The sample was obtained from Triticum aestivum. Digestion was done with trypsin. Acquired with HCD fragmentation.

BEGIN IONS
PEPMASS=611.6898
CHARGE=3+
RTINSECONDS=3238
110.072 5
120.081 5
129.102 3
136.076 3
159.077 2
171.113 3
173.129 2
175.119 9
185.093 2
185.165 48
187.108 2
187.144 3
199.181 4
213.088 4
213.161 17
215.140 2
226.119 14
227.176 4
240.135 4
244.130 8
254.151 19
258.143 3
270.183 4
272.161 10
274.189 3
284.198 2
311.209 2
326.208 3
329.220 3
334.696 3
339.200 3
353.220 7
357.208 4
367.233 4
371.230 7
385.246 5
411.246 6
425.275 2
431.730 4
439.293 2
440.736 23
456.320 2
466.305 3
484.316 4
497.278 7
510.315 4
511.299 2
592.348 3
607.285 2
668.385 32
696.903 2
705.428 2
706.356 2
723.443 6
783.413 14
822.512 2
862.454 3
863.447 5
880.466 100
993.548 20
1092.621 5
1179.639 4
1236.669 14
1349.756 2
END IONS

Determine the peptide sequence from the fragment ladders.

The precursor is at m/z 611.6898, its charge is 3+, and its neutral mass is 1832.048 Da.

y ions: C-terminus first, starting mass water plus a proton (19.018):
y1 175.119: +156.101 = R
y2 274.189: +99.070 = V
y3 411.246: +137.057 = H
y4 510.315: +99.069 = V
y6 668.385: +158.070 = a gap (could be A + S, or G + T, in either order)
y7 783.413: +115.028 = D
y8 880.466: +97.053 = P
y9 993.548: +113.082 = L/I
y10 1092.621: +99.073 = V
y12 1236.669: +144.048 = a gap (could be G + S, in either order)
y13 1349.756: +113.087 = L/I
From the end of the y ladder to the whole peptide (MH+): 483.30 = residues left unassigned

b series, read from the N-terminus, beginning at a proton (1.007):
b2 213.161: +212.154 = a gap (could be L/I + V, in either order)
b3 270.183: +57.022 = G
b4 371.230: +101.047 = T
b5 484.316: +113.086 = L/I

Reading, N- to C-terminus: [gap 212.154]GTLL[gap 144.048]VLPD[gap 158.070]VHVR (unresolved stretches are given as masses). Mass does not tell L from I, so L stands for either.

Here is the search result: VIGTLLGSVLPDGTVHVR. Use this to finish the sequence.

- VI: calculated 212.152, observed 212.154
- GS: calculated 144.053, observed 144.048
- GT: calculated 158.069, observed 158.070
Calculated mass 1832.052 Da; observed 1832.048 Da.

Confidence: 99%
Annotation: imm. H = 110.072 | internal-GT = 159.077 | internal-IG = 171.113 | y1 = 175.119 | internal-PD-CO = 185.093 | a2 = 185.165 | internal-SV = 187.108 | internal-TL-CO = 187.144 | internal-LL-CO = 199.181 | internal-PD = 213.088 | b2 = 213.161 | internal-TL = 215.140 | internal-GSV-H2O = 226.119 | internal-LL = 227.176 | internal-LGS-H2O = 240.135 | internal-GSV = 244.130 | internal-IGT-H2O = 254.151 | internal-LGS = 258.143 | b3 = 270.183 | internal-IGT = 272.161 | y2 = 274.189 | internal-LLG = 284.198 | y6²⁺ = 334.696 | b4-H2O = 353.220 | b4 = 371.230 | internal-IGTL = 385.246 | y3 = 411.246 | y8-H2O²⁺ = 431.730 | y8²⁺ = 440.736 | a5 = 456.320 | b5-H2O = 466.305 | b5 = 484.316 | y9²⁺ = 497.278 | y4 = 510.315 | internal-PDGTVH = 607.285 | y6 = 668.385 | b8-H2O = 723.443 | y7 = 783.413 | b9-H2O = 822.512 | y8-H2O = 862.454 | y8-NH3 = 863.447 | y8 = 880.466 | y9 = 993.548 | y10 = 1092.621 | y12 = 1236.669 | y13 = 1349.756